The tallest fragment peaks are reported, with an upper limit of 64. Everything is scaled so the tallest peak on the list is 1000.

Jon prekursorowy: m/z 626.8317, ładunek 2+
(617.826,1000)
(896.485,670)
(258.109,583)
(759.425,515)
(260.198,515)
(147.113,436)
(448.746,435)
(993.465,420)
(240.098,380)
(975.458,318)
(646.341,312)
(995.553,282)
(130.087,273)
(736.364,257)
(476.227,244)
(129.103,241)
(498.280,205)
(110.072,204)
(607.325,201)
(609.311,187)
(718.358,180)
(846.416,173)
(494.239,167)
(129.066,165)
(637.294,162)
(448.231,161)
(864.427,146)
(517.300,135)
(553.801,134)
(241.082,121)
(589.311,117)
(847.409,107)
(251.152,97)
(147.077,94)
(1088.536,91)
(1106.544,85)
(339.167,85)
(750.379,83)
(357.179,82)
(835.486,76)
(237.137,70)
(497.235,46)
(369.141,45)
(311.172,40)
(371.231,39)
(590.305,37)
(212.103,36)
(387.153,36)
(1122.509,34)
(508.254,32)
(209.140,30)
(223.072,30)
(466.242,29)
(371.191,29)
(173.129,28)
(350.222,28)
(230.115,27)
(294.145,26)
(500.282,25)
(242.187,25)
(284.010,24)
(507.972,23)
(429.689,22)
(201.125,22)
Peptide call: EQVHLEQEIK
Confidence in the match: 99%
Modified residues: none; Elemental formula: C54H89N15O19; Precursor mass error: +2.3 ppm; Share of listed intensity explained: 87%; Cleavages seen: 8 of 9; Protein match: Macrophage scavenger receptor types I and II (MSR1, P21757); Residues: 232-241; Organism: Homo sapiens
Annotated peaks:
imm(H) 110.07
y(1)-H2O 129.10
y(1)-NH3 130.09
y(1) 147.11
internal-VH-CO 209.14
a(2) 230.12
internal-VH 237.14
b(2)-H2O 240.10
b(2)-NH3 241.08
y(2)-H2O 242.19
internal-HL 251.15
b(2) 258.11
y(2) 260.20
b(3)-H2O 339.17
internal-VHL 350.22
b(3) 357.18
internal-EQE-H2O 369.14
internal-LEQ 371.19
y(3)-H2O 371.23
internal-EQE 387.15
y(7)²⁺ 448.75
a(4) 466.24
b(4)-H2O 476.23
b(4) 494.24
b(8)²⁺ 497.24
y(8)²⁺ 498.28
internal-HLEQ 508.25
y(4) 517.30
y(9)-NH3²⁺ 553.80
b(5)-H2O 589.31
b(5) 607.33
p-H2O²⁺ 617.83
y(5) 646.34
b(6)-H2O 718.36
b(6) 736.36
y(6) 759.43
b(7)-H2O 846.42
b(7) 864.43
y(7) 896.49
b(8)-H2O 975.46
b(8) 993.47
y(8) 995.55
b(9)-H2O 1088.54
b(9) 1106.54

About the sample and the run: Species sampled: Homo sapiens. Fragmentation: HCD.